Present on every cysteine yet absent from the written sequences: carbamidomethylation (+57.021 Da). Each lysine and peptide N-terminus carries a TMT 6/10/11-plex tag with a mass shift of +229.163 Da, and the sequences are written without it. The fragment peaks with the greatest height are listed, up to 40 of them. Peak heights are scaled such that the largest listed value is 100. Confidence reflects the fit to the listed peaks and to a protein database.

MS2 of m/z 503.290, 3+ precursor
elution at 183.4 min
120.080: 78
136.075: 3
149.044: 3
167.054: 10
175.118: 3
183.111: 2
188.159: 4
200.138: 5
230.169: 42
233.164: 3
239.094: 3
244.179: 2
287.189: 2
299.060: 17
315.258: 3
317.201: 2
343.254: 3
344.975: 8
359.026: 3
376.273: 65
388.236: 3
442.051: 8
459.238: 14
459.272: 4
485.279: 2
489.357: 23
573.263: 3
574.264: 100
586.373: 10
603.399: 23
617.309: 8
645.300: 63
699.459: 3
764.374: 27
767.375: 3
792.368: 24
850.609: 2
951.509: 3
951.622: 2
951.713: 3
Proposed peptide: GGDDAFINIK (almost certain, 99%)
Chemical formula: C62[13C]8H112N14[15N]2O20; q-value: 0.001; Organism: Chlamydomonas reinhardtii; Residues the ladder does not order: G2-D3
Peak labels:
| m/z | ion |
|---|---|
| 376.273 | y_1+ |
| 489.357 | y_2+ |
| 603.399 | y_3+ |
| 287.189 | b_1+ |
| 459.238 | b_3+ |
| 574.264 | b_4+ |
| 645.300 | b_5+ |
| 792.368 | b_6+ |
| 586.373 | y_3-NH3+ |
| 699.459 | y_4-NH3+ |
| 617.309 | a_5+ |
| 764.374 | a_6+ |
| 120.080 | immonium F |
| 230.169 | cleaved tag |

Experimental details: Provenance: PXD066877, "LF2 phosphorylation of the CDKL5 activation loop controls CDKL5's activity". Source species: Chlamydomonas reinhardtii. Experimental condition: method: TMT 6-plex, Q Exactive Plus. The proteins were cleaved with trypsin. MS2 fragmentation method: HCD.